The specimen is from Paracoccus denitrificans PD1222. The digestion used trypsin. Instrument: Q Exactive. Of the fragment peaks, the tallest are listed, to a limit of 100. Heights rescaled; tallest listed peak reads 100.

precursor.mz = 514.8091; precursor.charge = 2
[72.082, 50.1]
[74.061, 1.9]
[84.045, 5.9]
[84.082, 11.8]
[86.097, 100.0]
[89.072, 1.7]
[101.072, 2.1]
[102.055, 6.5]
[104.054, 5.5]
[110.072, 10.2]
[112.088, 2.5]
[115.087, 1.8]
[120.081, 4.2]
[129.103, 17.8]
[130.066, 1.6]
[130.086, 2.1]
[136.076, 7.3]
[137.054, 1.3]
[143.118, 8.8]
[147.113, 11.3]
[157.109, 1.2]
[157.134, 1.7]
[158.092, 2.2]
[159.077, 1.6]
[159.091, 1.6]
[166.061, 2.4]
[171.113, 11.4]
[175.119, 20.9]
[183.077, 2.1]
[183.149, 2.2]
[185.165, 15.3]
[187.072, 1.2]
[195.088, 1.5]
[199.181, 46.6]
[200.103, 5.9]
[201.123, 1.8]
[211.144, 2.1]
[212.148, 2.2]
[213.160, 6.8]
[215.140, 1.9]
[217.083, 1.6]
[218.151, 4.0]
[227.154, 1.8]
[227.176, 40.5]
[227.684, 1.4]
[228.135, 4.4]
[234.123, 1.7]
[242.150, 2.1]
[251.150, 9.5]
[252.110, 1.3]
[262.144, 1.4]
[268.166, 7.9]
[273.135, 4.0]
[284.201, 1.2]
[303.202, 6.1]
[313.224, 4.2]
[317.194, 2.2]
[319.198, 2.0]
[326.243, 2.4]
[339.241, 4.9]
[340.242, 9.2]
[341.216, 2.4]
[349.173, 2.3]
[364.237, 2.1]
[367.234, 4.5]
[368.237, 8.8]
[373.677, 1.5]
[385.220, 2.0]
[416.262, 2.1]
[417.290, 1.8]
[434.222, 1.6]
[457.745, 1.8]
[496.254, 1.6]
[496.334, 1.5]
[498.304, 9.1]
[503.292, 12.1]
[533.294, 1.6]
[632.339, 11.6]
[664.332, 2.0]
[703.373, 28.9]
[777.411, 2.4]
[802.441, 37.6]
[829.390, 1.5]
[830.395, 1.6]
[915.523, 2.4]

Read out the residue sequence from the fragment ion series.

The precursor, m/z 514.8091 with charge state 2+, has neutral mass 1027.604 Da.

Start at 19.018 (water plus a proton) and follow the y series from the C-terminus:
y1 175.119: +156.101 = R
y3 317.194: +142.075 = a gap consistent with A + A
y4 416.262: +99.068 = V
y5 503.292: +87.030 = S
y6 632.339: +129.047 = E
y7 703.373: +71.034 = A
y8 802.441: +99.068 = V
y9 915.523: +113.082 = L/I
MH+ minus the last y ion: 113.09 = L/I

b ions read from the N-terminal end; the starting point is a proton (1.007):
b2 227.176: +226.169 = a gap consistent with L/I + L/I
b3 326.243: +99.067 = V

Putting the steps together: LLVAESV{142.075}R. This is not a full sequence. Leu and Ile weigh the same, so both are written L.

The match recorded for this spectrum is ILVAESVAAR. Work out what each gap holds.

- AA: calculated 142.074, observed 142.075
The whole peptide comes to 1027.603 Da, against 1027.604 measured.

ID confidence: 0.99
Fragment assignments: 72.082 (imm(V)), 84.045 (imm(E-H2O)), 86.097 (imm(L/I)), 102.055 (imm(E)), 112.088 (imm(R-NH3)), 143.118 (int. VA-CO), 157.109 (y_1-H2O), 158.092 (y_1-NH3), 171.113 (int. VA), 175.119 (y_1), 185.165 (int. LV-CO), 199.181 (a_2), 213.160 (int. LV), 217.083 (int. ES), 227.176 (b_2), 242.150 (int. VAA), 317.194 (y_3), 326.243 (b_3), 416.262 (y_4), 503.292 (y_5), 632.339 (y_6), 703.373 (y_7), 802.441 (y_8), 915.523 (y_9)